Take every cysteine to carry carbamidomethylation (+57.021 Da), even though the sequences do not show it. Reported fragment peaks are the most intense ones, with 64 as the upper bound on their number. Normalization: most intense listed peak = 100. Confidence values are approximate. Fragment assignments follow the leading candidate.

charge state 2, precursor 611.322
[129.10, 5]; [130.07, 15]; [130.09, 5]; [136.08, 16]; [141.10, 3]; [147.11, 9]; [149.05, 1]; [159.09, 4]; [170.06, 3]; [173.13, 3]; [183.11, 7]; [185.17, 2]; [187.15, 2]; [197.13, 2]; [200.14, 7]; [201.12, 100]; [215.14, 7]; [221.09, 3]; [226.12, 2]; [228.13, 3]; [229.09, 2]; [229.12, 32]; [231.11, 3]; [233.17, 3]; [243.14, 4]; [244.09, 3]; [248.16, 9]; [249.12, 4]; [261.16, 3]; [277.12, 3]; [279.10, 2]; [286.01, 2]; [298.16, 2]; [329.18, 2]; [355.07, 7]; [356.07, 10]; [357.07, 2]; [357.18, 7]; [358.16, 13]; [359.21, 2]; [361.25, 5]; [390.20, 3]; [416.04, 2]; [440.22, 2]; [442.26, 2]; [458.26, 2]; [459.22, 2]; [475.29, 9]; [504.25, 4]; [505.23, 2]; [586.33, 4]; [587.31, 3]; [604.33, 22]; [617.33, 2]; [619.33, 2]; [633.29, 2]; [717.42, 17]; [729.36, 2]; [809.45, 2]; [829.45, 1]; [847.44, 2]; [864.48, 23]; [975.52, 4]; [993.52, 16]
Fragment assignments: y1 = 147.11; y2 = 248.16; y3 = 361.25; y4 = 475.29; y5 = 604.33; y6 = 717.42; y6^2 = 359.21; y7 = 864.48; y8 = 993.52; b2 = 229.12; b3 = 358.16; b4 = 505.23; y1-H2O = 129.10; y1-NH3 = 130.09; y4-NH3 = 458.26; y5-H2O = 586.33; y5-NH3 = 587.31; y8-H2O = 975.52; a2 = 201.12; internal IT-CO = 187.15; internal IT-H2O = 197.13; internal NI-CO = 200.14; internal IT = 215.14; internal NI = 228.13; internal FI-CO = 233.17; internal LE = 243.14; internal EN = 244.09; internal EF-CO = 249.12; internal FI = 261.16; internal EF = 277.12; internal NIT = 329.18; internal IEN = 357.18; internal LEF = 390.20; internal FIEN = 504.25
Best candidate: DLEFIENITK (99%)
Modified residues: none
Elemental formula: C55H88N12O19
Intensity explained: 76%
Cleavages seen: 8 of 9
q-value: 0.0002
Neutral mass: 1220.629 Da

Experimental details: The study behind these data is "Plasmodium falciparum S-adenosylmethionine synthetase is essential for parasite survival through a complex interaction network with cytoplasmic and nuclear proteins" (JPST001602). Conditions of this sample: organism: Plasmodium falciparum; strain: NF54; extract: streptavidin pull-down of biotinylated proteins; method: nanoLC-MS/MS Orbitrap Exploris 480 DDA positive mode. Peptides were produced with trypsin as the protease. How were the ions fragmented? By HCD.